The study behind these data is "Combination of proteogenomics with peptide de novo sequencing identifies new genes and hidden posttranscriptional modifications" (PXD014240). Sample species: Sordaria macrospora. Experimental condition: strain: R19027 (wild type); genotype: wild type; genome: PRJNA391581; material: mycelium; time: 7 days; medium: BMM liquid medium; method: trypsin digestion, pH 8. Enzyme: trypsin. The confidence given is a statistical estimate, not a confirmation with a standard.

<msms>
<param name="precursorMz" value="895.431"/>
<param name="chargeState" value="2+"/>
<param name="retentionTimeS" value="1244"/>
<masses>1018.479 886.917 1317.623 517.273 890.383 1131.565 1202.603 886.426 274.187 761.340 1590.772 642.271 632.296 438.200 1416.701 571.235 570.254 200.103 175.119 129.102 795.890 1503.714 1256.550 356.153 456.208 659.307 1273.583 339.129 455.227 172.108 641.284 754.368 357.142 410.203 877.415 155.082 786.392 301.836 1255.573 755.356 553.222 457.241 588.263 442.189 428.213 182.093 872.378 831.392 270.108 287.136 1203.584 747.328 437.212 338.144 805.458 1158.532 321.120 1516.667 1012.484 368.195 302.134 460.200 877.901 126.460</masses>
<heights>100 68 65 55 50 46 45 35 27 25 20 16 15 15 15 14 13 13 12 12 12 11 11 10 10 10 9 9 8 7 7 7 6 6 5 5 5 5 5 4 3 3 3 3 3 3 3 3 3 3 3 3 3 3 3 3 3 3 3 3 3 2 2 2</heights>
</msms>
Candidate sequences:
1. QASSVDAIKEEDGGEVR | secure
Explained intensity: 88%
Cleavages seen: 14 of 16
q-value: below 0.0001
From protein: Linoleate diol synthase (SMACR_09193, A0A8S9A3N1)
Protein positions: 999-1015
Taxon: Sordaria macrospora
Measured neutral mass: 1788.847 Da
Assignments: 1018.479 (y(9)), 886.917 (precursor-NH3(2+)), 1317.623 (y(12)), 517.273 (y(5)), 890.383 (y(8)), 1131.565 (y(10)), 1202.603 (y(11)), 886.426 (precursor-H2O(2+)), 274.187 (y(2)), 761.340 (y(7)), 1590.772 (y(15)), 642.271 (b(7)-NH3), 632.296 (y(6)), 1416.701 (y(13)), 571.235 (b(6)-NH3), 570.254 (b(6)-H2O), 200.103 (b(2)), 175.119 (y(1)), 795.890 (y(15)(2+)), 1503.714 (y(14)), 1256.550 (b(12)-NH3), 356.153 (b(4)-H2O), 456.208 (b(5)-NH3), 659.307 (b(7)), 1273.583 (b(12)), 455.227 (b(5)-H2O), 172.108 (a(2)), 641.284 (b(7)-H2O), 754.368 (b(8)-H2O), 357.142 (b(4)-NH3), 1255.573 (b(12)-H2O), 755.356 (b(8)-NH3), 588.263 (b(6)), 182.093 (b(2)-H2O), 872.378 (y(8)-H2O), 831.392 (y(16)(2+)), 270.108 (b(3)-NH3), 287.136 (b(3)), 1516.667 (b(15)), 1012.484 (b(10)-NH3), 302.134 (internal-SVD)